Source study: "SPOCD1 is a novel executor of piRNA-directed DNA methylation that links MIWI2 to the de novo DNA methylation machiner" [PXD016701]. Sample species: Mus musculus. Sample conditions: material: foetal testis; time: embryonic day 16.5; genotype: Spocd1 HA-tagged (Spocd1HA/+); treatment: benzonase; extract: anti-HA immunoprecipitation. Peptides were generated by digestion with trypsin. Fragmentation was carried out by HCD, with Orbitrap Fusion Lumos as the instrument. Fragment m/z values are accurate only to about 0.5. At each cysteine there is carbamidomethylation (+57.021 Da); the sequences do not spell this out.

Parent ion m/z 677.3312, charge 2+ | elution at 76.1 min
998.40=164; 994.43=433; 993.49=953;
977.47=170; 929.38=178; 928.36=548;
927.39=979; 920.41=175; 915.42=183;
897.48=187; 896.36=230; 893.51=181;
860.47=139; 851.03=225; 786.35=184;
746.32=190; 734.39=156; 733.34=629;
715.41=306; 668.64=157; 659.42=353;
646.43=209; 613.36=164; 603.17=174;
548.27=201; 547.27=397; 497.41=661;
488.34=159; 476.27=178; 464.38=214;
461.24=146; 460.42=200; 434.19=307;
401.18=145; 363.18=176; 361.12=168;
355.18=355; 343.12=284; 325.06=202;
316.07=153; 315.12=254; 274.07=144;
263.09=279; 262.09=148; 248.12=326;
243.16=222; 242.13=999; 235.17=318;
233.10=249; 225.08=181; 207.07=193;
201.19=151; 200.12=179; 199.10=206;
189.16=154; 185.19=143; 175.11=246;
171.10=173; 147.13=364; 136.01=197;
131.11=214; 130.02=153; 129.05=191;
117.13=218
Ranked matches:
1. ESGSPYSVLADTK - very high
Mass error: +1.4 ppm
Cleavages seen: 10 of 12
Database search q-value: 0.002
Assignments:
* 993.49 = y9
* 497.41 = y9²⁺
* 733.34 = y7
* 994.43 = y9 13C
* 547.27 = y5
* 147.13 = y1
* 248.12 = y2
* 434.19 = y4
* 343.12 = b4-H2O
* 896.36 = y8
* 646.43 = y6
* 199.10 = b2-H2O
* 136.01 = imm. Y
* 129.05 = y1-H2O
* 363.18 = y3
* 920.41 = b9
* 603.17 = b6-H2O
* 361.12 = b4
* 734.39 = y7 13C
* 274.07 = b3